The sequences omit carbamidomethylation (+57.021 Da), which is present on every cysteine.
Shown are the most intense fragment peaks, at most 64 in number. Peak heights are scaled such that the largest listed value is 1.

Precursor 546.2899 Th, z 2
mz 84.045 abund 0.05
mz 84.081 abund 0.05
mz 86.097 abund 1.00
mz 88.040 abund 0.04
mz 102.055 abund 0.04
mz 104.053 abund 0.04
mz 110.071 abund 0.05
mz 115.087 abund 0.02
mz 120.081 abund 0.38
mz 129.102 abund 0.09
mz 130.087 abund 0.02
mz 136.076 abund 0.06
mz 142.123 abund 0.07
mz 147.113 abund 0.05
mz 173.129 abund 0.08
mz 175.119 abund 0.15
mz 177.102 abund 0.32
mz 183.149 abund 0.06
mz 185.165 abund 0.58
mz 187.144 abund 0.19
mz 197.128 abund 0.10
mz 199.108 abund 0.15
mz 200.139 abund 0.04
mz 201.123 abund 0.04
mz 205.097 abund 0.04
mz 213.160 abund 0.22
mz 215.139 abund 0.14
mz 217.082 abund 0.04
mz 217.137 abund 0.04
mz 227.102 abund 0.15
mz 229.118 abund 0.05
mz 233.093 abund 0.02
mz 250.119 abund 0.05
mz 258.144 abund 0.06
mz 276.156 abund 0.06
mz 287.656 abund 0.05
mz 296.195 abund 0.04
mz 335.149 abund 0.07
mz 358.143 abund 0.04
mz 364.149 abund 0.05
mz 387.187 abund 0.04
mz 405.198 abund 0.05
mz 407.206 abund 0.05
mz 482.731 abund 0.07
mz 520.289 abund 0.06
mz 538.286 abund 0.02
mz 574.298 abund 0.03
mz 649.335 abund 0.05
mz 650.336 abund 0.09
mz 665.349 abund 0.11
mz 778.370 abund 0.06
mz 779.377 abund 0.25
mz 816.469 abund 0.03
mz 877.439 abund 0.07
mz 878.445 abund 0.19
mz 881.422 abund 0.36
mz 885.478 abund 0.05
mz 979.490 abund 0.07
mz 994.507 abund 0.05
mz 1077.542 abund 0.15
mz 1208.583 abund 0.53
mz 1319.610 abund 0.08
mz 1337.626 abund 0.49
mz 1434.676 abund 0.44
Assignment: ITVEELMTR (very likely)
Modifications: none
Chemical formula: C46H82N12O16S
Precursor error: -3.7 ppm
Bond coverage: 6 of 8
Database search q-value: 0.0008
From protein: Sodium/potassium-transporting ATPase subunit alpha (NEMVEDRAFT_v1g186331, A7S6M1)
Protein positions: 74-82
Organism: Nematostella vectensis
Observed mass: 1090.565 Da
Annotation: 175.119 is y_1 | 407.206 is y_3 | 520.289 is y_4 | 649.335 is y_5 | 778.370 is y_6 | 877.439 is y_7 | 215.139 is b_2 | 197.128 is b_2-H2O | 296.195 is b_3-H2O | 187.144 is a_2 | 84.045 is immonium E-H2O | 86.097 is immonium L/I | 102.055 is immonium E | 104.053 is immonium M

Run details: Material from Nematostella vectensis was analysed. Digestion of the proteins employed trypsin. The instrument used was Q Exactive. Processing: isotope clusters collapsed and converted to charge 1; other peaks left as measured.